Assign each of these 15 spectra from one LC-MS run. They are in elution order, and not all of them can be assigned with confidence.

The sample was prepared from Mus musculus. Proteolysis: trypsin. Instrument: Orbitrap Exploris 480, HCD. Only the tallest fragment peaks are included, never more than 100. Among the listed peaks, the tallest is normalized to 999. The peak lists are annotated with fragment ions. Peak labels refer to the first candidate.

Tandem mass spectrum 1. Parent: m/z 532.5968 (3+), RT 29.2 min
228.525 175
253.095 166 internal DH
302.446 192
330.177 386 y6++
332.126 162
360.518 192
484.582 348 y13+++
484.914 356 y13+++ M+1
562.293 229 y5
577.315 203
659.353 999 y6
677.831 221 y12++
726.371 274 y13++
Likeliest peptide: SGPSDHDLKPNATTR, probability 0.90
Explained intensity: 76% | Protein's organism: Mus musculus | Order not shown by the fragments: S1-G2, S4-K9, N11-R15

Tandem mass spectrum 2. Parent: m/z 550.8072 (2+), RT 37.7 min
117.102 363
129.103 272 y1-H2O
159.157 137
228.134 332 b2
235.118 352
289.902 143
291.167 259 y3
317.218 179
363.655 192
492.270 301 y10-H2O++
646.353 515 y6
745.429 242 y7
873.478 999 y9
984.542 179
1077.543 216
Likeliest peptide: VQGAVNLQSGK, probability 0.90
Explained intensity: 62% | Protein's organism: Mus musculus | Order not shown by the fragments: V1-Q2, G3-A4, N6-Q8, S9-K11

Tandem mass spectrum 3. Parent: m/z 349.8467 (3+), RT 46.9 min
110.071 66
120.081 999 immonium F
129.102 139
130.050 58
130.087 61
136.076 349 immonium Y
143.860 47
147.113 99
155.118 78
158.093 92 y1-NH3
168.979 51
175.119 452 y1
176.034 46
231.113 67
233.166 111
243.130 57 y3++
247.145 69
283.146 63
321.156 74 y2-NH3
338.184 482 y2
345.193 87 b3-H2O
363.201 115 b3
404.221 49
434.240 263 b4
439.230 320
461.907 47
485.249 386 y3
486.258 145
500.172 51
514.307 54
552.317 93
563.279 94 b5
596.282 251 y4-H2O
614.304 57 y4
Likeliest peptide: KAYAEFYR, probability 0.99
Explained intensity: 69% | Protein's organism: Mus musculus | Order not shown by the fragments: K1-Y3

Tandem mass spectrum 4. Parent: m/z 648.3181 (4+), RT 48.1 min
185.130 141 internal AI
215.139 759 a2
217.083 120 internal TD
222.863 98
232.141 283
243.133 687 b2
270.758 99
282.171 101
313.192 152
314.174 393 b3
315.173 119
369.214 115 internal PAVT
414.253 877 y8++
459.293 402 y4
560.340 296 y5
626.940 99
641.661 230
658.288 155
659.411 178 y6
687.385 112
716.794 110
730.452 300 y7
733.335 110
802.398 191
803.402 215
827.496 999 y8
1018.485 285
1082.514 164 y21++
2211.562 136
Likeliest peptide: LEAIEDDSGRETDSSSAPAVTPSKK, probability 0.90
Explained intensity: 69% | Protein's organism: Mus musculus | Order not shown by the fragments: L1-E2, E5-A17, P22-K25

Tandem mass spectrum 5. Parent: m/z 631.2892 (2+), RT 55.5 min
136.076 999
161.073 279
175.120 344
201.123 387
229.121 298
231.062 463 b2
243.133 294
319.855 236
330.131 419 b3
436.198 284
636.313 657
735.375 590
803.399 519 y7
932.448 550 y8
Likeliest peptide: DDVELSDFHGK, probability 0.90
Explained intensity: 31% | Protein's organism: Mus musculus | Order not shown by the fragments: L5-K11

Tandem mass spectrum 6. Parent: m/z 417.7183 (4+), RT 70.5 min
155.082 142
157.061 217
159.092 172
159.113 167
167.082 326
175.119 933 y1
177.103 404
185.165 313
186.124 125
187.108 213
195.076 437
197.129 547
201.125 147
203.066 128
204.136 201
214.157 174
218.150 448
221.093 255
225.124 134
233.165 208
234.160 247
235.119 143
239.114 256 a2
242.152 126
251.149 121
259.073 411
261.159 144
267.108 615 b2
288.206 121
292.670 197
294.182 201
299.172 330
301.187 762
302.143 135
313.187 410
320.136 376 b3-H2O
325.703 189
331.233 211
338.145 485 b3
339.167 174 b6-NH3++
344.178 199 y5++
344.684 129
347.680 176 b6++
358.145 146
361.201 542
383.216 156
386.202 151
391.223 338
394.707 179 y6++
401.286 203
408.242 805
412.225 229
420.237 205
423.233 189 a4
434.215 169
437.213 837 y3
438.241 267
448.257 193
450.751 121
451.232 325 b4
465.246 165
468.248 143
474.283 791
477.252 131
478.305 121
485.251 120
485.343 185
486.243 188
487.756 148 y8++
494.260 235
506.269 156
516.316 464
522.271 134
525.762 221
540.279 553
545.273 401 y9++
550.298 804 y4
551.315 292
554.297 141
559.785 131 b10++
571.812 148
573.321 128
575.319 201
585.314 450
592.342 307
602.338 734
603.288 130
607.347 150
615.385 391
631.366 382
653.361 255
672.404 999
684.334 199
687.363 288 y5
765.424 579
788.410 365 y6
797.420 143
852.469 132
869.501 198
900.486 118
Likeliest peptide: HEAIKDSVTHLFDR, probability 0.99
Explained intensity: 24% | Order not shown by the fragments: H1-E2, S7-V8, F12-D13

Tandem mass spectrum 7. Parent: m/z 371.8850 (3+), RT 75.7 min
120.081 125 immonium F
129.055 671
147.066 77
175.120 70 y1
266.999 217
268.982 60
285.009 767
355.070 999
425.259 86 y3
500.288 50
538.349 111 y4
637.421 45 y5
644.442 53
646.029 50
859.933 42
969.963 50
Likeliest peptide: IFDTVIIHR, probability 0.90
Explained intensity: 13% | Protein's organism: Mus musculus | Order not shown by the fragments: I1-T4, I7-H8

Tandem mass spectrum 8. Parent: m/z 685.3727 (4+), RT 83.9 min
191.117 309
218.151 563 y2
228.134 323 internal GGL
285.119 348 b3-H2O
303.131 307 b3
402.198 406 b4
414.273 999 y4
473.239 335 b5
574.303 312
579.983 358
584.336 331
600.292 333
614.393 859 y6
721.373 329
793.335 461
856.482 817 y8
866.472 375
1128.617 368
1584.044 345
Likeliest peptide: STNVAVDSGGGLLKPTVASQNQSLPVAK, probability 0.90
Explained intensity: 58% | Protein's organism: Mus musculus | Order not shown by the fragments: S1-N3, V6-Q20, N21-Q22, S23-L24, P25-V26, A27-K28

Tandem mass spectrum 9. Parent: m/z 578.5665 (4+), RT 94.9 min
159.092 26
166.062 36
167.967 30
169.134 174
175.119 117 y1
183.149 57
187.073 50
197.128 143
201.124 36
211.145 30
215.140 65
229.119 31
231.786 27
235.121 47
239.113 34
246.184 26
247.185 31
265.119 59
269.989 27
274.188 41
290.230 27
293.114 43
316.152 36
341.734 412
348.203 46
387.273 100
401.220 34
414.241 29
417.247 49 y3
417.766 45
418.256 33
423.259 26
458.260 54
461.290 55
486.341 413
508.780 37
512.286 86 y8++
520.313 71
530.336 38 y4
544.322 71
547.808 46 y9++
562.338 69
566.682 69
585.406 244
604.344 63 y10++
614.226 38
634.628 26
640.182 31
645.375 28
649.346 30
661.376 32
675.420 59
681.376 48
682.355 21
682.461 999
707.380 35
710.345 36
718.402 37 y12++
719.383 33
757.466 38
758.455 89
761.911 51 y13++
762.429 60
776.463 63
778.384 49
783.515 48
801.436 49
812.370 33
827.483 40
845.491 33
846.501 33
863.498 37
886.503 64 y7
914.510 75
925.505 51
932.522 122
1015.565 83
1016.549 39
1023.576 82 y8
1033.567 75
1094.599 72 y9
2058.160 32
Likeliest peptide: IKQQQYSDLLAHDQLLLER, probability 0.90
Explained intensity: 12% | Protein's organism: Mus musculus | Order not shown by the fragments: I1-Y6, D8-L9, D13-L15, L17-E18
Probably mixed in: LPLHTLTSSTPVVLVR/3 at m/z 578.35, with b2 at 211.145; y2 at 274.188; y3 at 387.273; b4 at 461.290; y4 at 486.341; b5 at 562.338; y5 at 585.406; b6 at 675.420; y6 at 682.461; y7 at 783.515; b8 at 863.498

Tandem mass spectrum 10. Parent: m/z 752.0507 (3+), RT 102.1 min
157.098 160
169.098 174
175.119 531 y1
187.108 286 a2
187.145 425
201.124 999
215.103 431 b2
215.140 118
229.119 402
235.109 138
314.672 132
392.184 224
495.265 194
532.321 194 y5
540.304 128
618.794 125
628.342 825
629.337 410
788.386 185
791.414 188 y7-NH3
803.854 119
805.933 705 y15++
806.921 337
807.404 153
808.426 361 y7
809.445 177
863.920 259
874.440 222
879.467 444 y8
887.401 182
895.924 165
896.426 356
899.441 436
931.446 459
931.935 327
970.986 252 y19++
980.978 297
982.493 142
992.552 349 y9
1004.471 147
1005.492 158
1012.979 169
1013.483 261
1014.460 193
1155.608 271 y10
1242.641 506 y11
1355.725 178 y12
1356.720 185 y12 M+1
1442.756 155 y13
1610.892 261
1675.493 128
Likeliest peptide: VDVGGSEPASLSYLAFEGATKR, probability 0.99
Explained intensity: 34% | Protein's organism: Mus musculus | Order not shown by the fragments: V1-D2, G4-E7, P8-A9, F16-E17, G18-K21

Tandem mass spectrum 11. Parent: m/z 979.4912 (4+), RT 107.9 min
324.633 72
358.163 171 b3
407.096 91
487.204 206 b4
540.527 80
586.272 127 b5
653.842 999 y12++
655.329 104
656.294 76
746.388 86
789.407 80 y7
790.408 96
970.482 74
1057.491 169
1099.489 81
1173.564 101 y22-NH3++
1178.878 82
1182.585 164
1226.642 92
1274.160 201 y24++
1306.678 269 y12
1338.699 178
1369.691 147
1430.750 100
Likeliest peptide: VEEEVINDQALQALSDSLGTRQPDPPSHVSQAEQVK, probability 0.60

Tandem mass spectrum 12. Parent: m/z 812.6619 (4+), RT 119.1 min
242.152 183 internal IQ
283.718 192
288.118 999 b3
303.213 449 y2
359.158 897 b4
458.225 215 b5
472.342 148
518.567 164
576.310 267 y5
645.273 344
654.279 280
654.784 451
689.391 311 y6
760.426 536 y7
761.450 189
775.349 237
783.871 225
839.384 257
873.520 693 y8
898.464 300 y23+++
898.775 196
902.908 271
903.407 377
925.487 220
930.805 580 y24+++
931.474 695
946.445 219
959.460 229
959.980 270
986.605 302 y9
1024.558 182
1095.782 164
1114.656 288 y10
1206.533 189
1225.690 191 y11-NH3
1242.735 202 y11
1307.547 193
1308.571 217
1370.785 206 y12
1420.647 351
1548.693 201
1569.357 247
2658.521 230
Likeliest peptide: SEAAVPPWVESHDEETIQQQILALSADKR, probability 0.90
Explained intensity: 49% | Protein's organism: Mus musculus | Order not shown by the fragments: S1-A3, P7-I17, S25-D27, K28-R29

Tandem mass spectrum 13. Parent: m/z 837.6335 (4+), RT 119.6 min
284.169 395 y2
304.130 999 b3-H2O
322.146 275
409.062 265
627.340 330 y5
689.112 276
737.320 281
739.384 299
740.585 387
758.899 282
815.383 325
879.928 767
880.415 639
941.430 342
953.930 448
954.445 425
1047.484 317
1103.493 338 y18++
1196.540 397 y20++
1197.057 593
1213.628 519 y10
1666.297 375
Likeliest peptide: GTYLGDWYSVNWM(ox)EDSDVEDLTKETLHK, probability 0.60

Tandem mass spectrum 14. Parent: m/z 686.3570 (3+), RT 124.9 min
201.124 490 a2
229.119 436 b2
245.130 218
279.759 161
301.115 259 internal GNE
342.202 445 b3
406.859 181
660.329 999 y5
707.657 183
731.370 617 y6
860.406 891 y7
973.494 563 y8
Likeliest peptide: DILMVVGNEIIEAPMAWR, probability 0.90
Explained intensity: 86% | Protein's organism: Mus musculus | Order not shown by the fragments: D1-I2, M4-I10, P14-R18

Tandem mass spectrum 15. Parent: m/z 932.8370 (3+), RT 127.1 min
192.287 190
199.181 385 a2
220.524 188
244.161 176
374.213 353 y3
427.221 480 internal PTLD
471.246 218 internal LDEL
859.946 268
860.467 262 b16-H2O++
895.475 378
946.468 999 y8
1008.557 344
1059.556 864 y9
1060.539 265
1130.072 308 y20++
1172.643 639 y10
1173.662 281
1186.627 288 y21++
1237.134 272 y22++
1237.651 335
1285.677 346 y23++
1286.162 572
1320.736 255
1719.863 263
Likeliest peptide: LLPTLDELLASSSHFLLGTWLDQAR, probability 0.90
Explained intensity: 61% | Protein's organism: Mus musculus | Order not shown by the fragments: D6-F15, G18-D22, Q23-R25